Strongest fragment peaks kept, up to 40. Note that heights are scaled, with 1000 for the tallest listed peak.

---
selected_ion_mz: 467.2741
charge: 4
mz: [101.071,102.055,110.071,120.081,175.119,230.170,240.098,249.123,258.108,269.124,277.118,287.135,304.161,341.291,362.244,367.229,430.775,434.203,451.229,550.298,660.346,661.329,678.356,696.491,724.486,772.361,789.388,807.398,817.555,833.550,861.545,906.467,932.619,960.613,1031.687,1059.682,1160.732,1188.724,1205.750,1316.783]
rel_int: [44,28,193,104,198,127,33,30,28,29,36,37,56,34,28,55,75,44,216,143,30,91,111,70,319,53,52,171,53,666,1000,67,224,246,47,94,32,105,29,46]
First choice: [TMT6plex]-HK[TMT6plex]HVVEQVFER
Match confidence: 99%
Mods: a TMT 6/10/11-plex tag on the N-terminus and a TMT 6/10/11-plex tag on K2
Molecular formula: C79[13C]8H138N22[15N]2O21
Calculated mass: 1865.0677 Da
Matched intensity: 94%
Bond coverage: 10 of 10
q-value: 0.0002
Source protein: Methionine--tRNA ligase (metG, P67578)
Residues: 101-111
Taxon: Staphylococcus aureus
Observed mass: 1865.067 Da
Stretches of unproven order: none
Annotated peaks: 175.119 -> y1 | 304.161 -> y2 | 451.229 -> y3 | 550.298 -> y4 | 678.356 -> y5 | 807.398 -> y6 | 906.467 -> y7 | 367.229 -> b1 | 724.486 -> b2 | 861.545 -> b3 | 960.613 -> b4 | 1059.682 -> b5 | 1188.724 -> b6 | 1316.783 -> b7 | 287.135 -> y2-NH3 | 434.203 -> y3-NH3 | 660.346 -> y5-H2O | 661.329 -> y5-NH3 | 789.388 -> y6-H2O | 696.491 -> a2 | 833.550 -> a3 | 932.619 -> a4 | 1031.687 -> a5 | 1160.732 -> a6 | 240.098 -> internal-EQ-H2O | 249.123 -> internal-FE-CO | 258.108 -> internal-EQ | 277.118 -> internal-FE | 101.071 -> Imm-Q | 102.055 -> Imm-E | 110.071 -> Imm-H | 120.081 -> Imm-F | 230.170 -> tag ion

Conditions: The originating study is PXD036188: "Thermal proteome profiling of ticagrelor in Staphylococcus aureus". The sample was obtained from Staphylococcus aureus. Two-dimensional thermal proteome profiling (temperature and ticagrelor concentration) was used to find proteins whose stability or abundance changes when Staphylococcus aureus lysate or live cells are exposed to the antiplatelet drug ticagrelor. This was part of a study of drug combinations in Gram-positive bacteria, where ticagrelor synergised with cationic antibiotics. Protein digestion was performed with trypsin. The instrument used was Q Exactive.